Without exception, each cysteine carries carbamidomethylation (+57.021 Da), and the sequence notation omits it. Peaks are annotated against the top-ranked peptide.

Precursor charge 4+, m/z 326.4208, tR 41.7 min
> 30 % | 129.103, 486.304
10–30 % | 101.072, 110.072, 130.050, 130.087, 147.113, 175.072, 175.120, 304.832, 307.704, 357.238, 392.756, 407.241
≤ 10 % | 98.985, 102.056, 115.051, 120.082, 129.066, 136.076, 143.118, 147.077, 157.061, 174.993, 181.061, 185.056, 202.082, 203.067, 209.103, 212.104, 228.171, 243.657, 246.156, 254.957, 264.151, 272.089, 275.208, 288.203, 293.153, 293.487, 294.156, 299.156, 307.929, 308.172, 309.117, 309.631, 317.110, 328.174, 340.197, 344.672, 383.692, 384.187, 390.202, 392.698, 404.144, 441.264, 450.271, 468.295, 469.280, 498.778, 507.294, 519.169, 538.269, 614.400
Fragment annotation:
| m/z | ion |
|---|---|
| 147.113 | y1 |
| 275.208 | y2 |
| 486.304 | y4 |
| 243.657 | y4²⁺ |
| 614.400 | y5 |
| 307.704 | y5²⁺ |
| 357.238 | y6²⁺ |
| 392.756 | y7²⁺ |
| 450.271 | y8²⁺ |
| 507.294 | y9²⁺ |
| 203.067 | b2 |
| 404.144 | b4 |
| 519.169 | b5 |
| 129.103 | y1-H2O |
| 130.087 | y1-NH3 |
| 468.295 | y4-H2O |
| 469.280 | y4-NH3 |
| 441.264 | y8-H2O²⁺ |
| 498.778 | y9-NH3²⁺ |
| 185.056 | b2-H2O |
| 272.089 | b3-H2O |
| 175.072 | a2 |
| 317.110 | int. SND |
| 340.197 | int. KPN |
First choice: DSSNDAVKPNKK
How sure: high, 99%
Other contenders: nothing close
Mods: none; Theoretical neutral mass: 1301.6575 Da; Explained intensity: 57%; Bond coverage: 9 of 11; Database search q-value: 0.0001; Organism: Saccharomyces cerevisiae; Observed mass: 1301.654 Da; Residues whose order the peaks leave open: D1-S2, P9-N10

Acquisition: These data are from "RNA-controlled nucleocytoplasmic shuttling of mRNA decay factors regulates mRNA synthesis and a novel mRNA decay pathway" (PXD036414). Origin (species): Saccharomyces cerevisiae. Peptides were generated by digestion with trypsin. These are HCD spectra acquired on Q Exactive.